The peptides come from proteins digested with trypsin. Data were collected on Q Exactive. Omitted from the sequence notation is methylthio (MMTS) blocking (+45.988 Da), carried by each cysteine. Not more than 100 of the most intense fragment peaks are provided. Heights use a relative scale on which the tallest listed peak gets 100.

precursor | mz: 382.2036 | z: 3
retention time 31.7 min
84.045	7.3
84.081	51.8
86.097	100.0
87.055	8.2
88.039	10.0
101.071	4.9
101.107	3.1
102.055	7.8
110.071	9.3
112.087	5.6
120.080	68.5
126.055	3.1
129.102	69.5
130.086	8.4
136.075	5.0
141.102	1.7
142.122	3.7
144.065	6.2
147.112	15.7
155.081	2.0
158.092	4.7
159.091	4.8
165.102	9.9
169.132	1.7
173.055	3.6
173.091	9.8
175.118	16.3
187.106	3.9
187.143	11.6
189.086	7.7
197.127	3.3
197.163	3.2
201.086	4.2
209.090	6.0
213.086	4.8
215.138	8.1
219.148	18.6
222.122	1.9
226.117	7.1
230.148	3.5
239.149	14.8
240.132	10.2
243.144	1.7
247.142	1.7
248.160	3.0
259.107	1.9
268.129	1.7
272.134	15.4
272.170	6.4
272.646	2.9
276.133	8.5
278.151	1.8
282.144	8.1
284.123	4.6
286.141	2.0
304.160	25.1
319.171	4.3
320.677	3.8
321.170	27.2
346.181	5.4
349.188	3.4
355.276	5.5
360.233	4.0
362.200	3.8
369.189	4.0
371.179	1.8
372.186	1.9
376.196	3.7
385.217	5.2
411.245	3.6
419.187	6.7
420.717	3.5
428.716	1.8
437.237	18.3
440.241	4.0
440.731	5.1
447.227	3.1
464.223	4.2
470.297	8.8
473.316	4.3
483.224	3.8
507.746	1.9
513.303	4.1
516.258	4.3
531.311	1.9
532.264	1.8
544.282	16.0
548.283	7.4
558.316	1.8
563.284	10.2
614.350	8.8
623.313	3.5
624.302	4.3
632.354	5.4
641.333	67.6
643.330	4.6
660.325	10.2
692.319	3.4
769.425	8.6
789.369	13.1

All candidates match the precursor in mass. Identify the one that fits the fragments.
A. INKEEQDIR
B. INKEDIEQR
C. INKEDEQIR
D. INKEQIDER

Select D (INKEQIDER).

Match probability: 99%
Matched peaks: immonium L/I (86.097), immonium K-NH3 (84.081), y(2) (304.160), y(1) (175.118), y(6) (789.369), y(5) (660.325), immonium D (88.039), immonium N (87.055), immonium E (102.055), immonium E-H2O (84.045), y(3) (419.187), immonium R-NH3 (112.087), immonium Q (101.071), y(1)-NH3 (158.092), y(8)++ (516.258), prec-H2O+++ (376.196), immonium K (101.107), y(8)-NH3++ (507.746), y(4) (532.264)